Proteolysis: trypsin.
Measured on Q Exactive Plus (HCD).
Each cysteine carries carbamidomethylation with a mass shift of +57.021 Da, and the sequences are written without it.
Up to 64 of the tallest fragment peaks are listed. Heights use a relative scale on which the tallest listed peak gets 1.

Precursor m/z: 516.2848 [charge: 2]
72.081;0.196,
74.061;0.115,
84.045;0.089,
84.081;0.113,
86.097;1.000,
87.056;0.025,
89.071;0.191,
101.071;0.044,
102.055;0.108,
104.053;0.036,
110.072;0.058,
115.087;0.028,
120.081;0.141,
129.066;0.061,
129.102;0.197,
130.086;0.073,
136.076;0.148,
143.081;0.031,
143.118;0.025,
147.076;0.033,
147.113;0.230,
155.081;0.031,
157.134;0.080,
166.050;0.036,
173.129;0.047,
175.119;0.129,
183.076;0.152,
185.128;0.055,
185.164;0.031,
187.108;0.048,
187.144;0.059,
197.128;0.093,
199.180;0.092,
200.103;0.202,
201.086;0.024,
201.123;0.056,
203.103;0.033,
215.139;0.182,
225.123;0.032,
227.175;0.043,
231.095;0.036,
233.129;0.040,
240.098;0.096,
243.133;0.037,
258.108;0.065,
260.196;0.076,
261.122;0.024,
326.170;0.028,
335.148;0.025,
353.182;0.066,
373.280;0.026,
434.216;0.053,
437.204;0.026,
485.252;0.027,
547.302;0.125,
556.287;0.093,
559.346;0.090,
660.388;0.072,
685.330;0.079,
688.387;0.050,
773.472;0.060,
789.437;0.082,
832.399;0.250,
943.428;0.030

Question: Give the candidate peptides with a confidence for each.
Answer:
1. ELTEADLIK - 99%

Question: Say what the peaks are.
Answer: 147.11: y1, 260.20: y2, 373.28: y3, 559.35: y5, 688.39: y6, 789.44: y7, 243.13: b2, 129.10: y1-H2O, 130.09: y1-NH3, 225.12: b2-H2O, 326.17: b3-H2O, 102.06: a1, 215.14: a2, 74.06: immonium T, 84.05: immonium E-H2O, 84.08: immonium K-NH3, 86.10: immonium L/I

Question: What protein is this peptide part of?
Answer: RAN binding protein 1 (GL50803_0016969, A8B911, Giardia intestinalis), residues 129 to 137.

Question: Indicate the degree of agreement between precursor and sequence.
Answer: That is an error of +0.4 ppm, since the calculated m/z is 516.2846.